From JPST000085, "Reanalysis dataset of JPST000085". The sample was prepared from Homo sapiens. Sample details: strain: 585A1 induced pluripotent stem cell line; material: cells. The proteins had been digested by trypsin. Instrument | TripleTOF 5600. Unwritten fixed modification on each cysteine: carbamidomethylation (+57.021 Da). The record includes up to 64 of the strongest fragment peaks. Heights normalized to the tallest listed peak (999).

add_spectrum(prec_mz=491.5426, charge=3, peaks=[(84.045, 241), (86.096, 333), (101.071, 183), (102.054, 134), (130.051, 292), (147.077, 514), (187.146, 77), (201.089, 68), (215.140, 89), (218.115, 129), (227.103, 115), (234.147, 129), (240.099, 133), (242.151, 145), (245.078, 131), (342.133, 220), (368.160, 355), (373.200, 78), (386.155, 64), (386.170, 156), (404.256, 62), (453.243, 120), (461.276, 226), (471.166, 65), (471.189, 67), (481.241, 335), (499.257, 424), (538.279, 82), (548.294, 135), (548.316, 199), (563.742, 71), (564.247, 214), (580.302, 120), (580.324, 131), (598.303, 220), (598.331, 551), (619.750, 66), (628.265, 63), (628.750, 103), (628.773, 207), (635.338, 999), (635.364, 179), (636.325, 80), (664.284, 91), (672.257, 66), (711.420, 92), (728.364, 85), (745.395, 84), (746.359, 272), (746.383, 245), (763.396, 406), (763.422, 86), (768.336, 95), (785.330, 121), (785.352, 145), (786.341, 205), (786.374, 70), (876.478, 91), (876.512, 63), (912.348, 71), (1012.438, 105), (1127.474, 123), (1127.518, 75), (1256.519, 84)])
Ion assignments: 147.077: y1, 218.115: y2, 215.140: b2, 538.279: b4, 785.330: b6, 563.742: b9^2+, 628.265: b10^2+, 130.051: y1-NH3, 201.089: y2-NH3, 187.146: a2, 84.045: Imm-E-H2O, 86.096: Imm-L/I, 101.071: Imm-Q
Interpretation: LTWHSCPEDEAQ, 99%
Monoisotopic mass: 1471.6038 Da; Cleavages seen: 6 of 11; Source protein: Chromobox protein homolog 3 (CBX3, Q13185); Neutral mass: 1471.606 Da